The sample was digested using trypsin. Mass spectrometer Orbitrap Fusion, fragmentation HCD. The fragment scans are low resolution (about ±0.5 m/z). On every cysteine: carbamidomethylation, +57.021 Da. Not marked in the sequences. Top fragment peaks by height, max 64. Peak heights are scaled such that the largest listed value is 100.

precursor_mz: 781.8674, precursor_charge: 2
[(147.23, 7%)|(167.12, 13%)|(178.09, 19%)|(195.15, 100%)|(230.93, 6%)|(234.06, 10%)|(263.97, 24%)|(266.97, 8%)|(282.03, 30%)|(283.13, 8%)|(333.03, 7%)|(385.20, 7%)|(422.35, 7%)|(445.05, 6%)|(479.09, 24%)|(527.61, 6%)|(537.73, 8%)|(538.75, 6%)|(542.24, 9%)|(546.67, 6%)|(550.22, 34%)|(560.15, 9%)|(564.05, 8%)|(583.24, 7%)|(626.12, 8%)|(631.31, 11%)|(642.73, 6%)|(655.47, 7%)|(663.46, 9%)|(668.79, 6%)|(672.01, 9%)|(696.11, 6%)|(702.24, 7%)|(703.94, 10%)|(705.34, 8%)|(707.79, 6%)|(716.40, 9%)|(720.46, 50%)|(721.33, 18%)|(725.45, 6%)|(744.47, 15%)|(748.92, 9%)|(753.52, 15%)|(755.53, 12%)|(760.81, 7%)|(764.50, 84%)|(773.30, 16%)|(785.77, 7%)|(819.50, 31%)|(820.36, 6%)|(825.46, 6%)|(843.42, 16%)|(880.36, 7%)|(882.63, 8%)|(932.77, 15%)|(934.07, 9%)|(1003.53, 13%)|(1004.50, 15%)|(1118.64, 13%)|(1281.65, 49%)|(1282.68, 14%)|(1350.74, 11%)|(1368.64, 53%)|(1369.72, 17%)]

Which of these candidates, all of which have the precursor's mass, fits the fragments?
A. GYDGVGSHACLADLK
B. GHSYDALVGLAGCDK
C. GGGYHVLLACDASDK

It's B: GHSYDALVGLAGCDK. Ion types: b and y; matched: 6 for A, 20 for B and 4 for C.

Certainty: 99%
Peak annotations: y1 = 147.23, a2 = 167.12, b2 = 195.15, b3-18 = 263.97, b3 = 282.03, y3 = 422.35, b4 = 445.05, y4 = 479.09, b5-18 = 542.24, y5 = 550.22, b5 = 560.15, b6 = 631.31, y6 = 663.46, y7-18 = 702.24, a7 = 716.40, y7 = 720.46, y7 M+1 = 721.33, b7 = 744.47, y14^2+ = 753.52, y8 = 819.50, y8 M+1 = 820.36, b8-18 = 825.46, b8 = 843.42, b9-18 = 882.63, y9 = 932.77, y10 = 1003.53, y11 = 1118.64, y12 = 1281.65, y12 M+1 = 1282.68, y13-18 = 1350.74, y13 = 1368.64, y13 M+1 = 1369.72